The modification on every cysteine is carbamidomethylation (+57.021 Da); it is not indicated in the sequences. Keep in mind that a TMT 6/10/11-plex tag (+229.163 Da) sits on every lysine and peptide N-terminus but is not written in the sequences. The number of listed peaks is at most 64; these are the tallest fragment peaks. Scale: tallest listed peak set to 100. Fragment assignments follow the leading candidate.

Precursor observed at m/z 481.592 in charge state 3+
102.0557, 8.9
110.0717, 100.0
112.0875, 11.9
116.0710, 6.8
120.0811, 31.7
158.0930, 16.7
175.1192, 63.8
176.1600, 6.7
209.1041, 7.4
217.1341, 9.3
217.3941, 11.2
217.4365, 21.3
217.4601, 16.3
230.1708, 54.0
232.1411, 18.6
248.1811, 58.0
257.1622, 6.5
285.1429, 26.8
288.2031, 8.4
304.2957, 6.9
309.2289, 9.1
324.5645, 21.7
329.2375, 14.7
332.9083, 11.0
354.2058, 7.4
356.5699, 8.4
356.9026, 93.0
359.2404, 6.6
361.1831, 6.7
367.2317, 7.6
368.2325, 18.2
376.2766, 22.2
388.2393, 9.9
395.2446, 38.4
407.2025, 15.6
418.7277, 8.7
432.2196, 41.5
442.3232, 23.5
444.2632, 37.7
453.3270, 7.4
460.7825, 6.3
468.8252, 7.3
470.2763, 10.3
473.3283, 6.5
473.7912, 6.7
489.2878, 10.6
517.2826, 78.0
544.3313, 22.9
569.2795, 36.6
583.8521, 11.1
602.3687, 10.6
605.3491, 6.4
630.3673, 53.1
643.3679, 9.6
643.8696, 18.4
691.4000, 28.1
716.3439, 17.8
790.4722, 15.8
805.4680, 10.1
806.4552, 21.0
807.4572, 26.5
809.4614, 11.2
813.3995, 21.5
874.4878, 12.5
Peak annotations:
- 175.12: y1 +R
- 232.14: y2 +G
- 361.18: y3 +E
- 432.22: y4 +A
- 569.28: y5 +H
- 285.14: y5²⁺
- 716.34: y6 +F
- 813.40: y7 +P
- 407.20: y7²⁺
- 388.24: b2 +AS
- 517.28: b3 +E
- 630.37: b4 +I
- 874.49: b6 +PF
- 158.09: y1-NH3
- 489.29: a3
- 602.37: a4
- 209.10: int(HA)
- 102.06: immonium E
- 110.07: immonium H
- 112.09: immonium R-NH3
- 120.08: immonium F
- 230.17: cleaved tag
Top candidate: ASEIPFHAEGR (almost certain, 99%)
Calculated monoisotopic mass: 1441.7517 Da; Intensity explained: 48%; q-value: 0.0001; Neutral mass: 1441.754 Da; Residues whose order the peaks leave open: A1-S2

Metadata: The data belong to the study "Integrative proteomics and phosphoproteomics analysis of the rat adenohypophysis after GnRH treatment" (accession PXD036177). Biological source: Rattus norvegicus. The sample: material: adenohypophysis; multiplexed conditions: negative control and GnRH (gonadorelin) treated. Cleavage enzyme: trypsin. How were the spectra acquired? On Q Exactive HF, using HCD.